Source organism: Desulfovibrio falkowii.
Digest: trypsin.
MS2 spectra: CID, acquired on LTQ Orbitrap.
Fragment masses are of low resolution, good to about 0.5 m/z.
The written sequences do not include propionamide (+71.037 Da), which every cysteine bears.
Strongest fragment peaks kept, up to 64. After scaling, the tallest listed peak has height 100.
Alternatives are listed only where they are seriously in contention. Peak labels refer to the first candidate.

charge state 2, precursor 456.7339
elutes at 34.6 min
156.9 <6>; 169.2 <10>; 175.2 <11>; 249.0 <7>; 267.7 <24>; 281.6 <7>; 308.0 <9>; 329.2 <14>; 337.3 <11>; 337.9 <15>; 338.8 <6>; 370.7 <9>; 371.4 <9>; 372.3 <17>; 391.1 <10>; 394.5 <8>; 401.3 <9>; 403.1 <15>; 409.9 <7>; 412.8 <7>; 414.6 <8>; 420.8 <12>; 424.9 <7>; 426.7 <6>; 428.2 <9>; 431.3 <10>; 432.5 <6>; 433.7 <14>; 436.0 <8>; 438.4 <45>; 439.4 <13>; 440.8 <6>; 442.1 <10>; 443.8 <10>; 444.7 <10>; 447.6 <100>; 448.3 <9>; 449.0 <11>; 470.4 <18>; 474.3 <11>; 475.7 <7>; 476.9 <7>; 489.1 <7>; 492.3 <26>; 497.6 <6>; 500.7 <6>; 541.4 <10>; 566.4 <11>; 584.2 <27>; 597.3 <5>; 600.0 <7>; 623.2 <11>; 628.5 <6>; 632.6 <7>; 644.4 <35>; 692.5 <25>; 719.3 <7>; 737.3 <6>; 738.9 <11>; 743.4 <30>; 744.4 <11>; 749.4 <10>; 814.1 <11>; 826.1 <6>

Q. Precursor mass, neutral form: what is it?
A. Neutral mass = 2 × (m/z − 1.00728) = 911.453 Da.

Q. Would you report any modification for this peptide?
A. No modification to report.

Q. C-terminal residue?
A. Arginine, i.e. R.

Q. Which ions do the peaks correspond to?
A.
  175.2 y1+
  329.2 y3+
  492.3 y4+
  692.5 y6+
  749.4 y7+
  584.2 b5+
  566.4 b5-H2O+
  623.2 b6-H2O+
  447.6 prec-H2O++

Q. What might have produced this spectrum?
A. YGSLYGPR
Certainty: 0.99

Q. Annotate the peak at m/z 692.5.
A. m/z 692.5 is y6+: the last 6 residues (SLYGPR), charge 1+.

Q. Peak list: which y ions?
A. y1, y3, y4, y6 and y7.

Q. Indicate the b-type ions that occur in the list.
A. b5.